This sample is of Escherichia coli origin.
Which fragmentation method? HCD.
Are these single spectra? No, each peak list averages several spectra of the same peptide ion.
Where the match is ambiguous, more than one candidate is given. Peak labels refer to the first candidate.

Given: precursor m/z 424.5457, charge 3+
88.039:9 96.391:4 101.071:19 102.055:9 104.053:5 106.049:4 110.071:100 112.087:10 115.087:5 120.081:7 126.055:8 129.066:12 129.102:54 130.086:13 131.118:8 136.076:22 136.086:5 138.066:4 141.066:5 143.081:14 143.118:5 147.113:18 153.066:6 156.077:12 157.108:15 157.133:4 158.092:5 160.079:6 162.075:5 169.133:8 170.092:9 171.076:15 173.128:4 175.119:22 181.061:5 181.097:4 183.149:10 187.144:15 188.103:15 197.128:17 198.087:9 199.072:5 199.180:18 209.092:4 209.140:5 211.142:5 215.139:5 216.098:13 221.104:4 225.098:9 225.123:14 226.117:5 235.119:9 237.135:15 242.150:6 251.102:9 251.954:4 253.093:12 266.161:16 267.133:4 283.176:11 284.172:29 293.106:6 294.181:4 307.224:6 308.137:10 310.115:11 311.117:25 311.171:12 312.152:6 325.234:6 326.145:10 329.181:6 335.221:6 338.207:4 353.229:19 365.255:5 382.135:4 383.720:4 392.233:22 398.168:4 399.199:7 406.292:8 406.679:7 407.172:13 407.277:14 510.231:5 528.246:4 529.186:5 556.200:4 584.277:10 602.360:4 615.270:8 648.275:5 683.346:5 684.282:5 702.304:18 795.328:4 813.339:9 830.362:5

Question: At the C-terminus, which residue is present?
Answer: Lysine, K.

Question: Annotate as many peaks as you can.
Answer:
147.113,y1 +K
284.172,y2 +H
399.199,y3 +D
528.246,y4 +E
615.270,y5 +S
308.137,y5²⁺
702.304,y6 +S
830.362,y7 +Q
216.098,b2 +NT
329.181,b3 +L
129.102,y1-H2O
130.086,y1-NH3
266.161,y2-H2O
510.231,y4-H2O
813.339,y7-NH3
406.679,y7-H2O²⁺
407.172,y7-NH3²⁺
198.087,b2-H2O
199.072,b2-NH3
311.171,b3-H2O
312.152,b3-NH3
188.103,a2
382.135,internal-EDH
88.039,Imm-D
101.071,Imm-Q
102.055,Imm-E
110.071,Imm-H

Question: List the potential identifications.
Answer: NTLIQSSEDHK [almost certain, 99%]